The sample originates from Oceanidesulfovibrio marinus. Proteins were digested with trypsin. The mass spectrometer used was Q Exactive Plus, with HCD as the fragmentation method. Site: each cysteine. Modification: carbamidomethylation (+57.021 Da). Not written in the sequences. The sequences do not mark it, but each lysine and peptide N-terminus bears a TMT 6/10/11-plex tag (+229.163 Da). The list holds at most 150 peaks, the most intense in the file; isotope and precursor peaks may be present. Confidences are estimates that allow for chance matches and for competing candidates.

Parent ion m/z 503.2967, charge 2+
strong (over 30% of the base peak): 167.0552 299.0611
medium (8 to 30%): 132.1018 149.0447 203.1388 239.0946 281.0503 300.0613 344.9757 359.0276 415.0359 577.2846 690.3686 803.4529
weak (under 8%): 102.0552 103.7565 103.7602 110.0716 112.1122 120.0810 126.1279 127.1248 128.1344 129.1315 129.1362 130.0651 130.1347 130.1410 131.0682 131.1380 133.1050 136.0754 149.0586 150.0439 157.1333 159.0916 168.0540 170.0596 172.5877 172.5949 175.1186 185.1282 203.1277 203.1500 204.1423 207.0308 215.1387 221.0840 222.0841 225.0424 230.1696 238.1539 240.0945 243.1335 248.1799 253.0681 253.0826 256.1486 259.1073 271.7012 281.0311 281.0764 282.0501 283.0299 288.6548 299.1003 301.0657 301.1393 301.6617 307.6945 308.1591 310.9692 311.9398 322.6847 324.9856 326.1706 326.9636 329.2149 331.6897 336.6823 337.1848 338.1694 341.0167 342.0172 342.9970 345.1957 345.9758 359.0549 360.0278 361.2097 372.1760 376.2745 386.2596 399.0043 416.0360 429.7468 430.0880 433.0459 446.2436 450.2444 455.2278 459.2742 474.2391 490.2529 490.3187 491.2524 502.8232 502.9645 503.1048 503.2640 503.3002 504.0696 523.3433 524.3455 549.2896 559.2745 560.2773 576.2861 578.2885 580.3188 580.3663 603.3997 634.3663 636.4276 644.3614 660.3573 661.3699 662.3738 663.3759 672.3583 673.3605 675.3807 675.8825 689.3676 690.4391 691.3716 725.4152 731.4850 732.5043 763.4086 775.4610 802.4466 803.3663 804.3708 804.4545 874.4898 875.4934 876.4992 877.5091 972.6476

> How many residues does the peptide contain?
Peptide length = 7 residues.

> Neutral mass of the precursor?
Applying (m/z − 1.00728) × 2 yields 1004.579 Da.

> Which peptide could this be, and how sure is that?
MESILAL, 99%

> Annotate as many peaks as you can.
102.0552 is imm E | 126.1279 is reporter ion | 127.1248 is reporter ion | 128.1344 is reporter ion | 129.1315 is reporter ion | 129.1362 is reporter ion | 130.1347 is reporter ion | 130.1410 is reporter ion | 131.1380 is reporter ion | 132.1018 is y1 | 133.1050 is y1 isotope | 185.1282 is y2-H2O | 203.1388 is y2 | 204.1423 is y2 isotope | 230.1696 is cleaved tag | 361.2097 is b1 | 490.2529 is b2 | 491.2524 is b2 isotope | 549.2896 is a3 | 559.2745 is b3-H2O | 560.2773 is b3-H2O isotope | 577.2846 is b3 | 578.2885 is b3 isotope | 662.3738 is a4 | 663.3759 is a4 isotope | 672.3583 is b4-H2O | 673.3605 is b4-H2O isotope | 690.3686 is b4 | 691.3716 is b4 isotope | 775.4610 is a5 | 803.4529 is b5 | 804.4545 is b5 isotope | 874.4898 is b6 | 875.4934 is b6 isotope

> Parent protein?
Uncharacterized protein (E8L03_09630, A0ABX6NEY7), residues 11 to 17; number of other genes with the same peptide: 1.

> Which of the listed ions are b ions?
b1, b2, b3, b4, b5 and b6.

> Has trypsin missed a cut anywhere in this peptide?
No missed cleavages.